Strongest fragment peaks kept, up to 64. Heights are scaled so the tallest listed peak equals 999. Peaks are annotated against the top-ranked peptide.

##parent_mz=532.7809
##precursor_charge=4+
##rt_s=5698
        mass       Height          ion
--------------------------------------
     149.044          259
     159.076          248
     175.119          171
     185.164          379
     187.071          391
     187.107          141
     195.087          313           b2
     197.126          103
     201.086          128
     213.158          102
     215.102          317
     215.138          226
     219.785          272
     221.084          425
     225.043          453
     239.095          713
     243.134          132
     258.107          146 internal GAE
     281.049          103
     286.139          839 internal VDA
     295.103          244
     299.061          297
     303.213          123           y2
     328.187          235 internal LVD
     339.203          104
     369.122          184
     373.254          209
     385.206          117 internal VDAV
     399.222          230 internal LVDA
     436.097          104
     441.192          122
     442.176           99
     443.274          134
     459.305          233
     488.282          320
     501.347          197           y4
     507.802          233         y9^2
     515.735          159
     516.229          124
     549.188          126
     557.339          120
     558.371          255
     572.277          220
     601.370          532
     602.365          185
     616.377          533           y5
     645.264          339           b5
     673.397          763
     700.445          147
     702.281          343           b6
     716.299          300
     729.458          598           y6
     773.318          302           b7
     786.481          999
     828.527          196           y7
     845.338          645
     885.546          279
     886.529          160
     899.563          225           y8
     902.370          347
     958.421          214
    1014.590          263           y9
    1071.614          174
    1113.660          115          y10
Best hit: GHYTE(cam)GAELVDAVLDVVRK
Confidence: very low, 30%
Close rivals: (cam)-GHYTEGAELVDAVLDVVRK (very low, 10%)
The peaks do not settle the modification site.

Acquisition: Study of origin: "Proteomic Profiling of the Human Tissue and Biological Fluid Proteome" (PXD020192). The biological source of the sample is Homo sapiens. Experimental condition: material: frontal cortex; clinical group: normal. The peptides result from digestion with trypsin. Fragmentation by HCD; spectra measured on Q Exactive HF.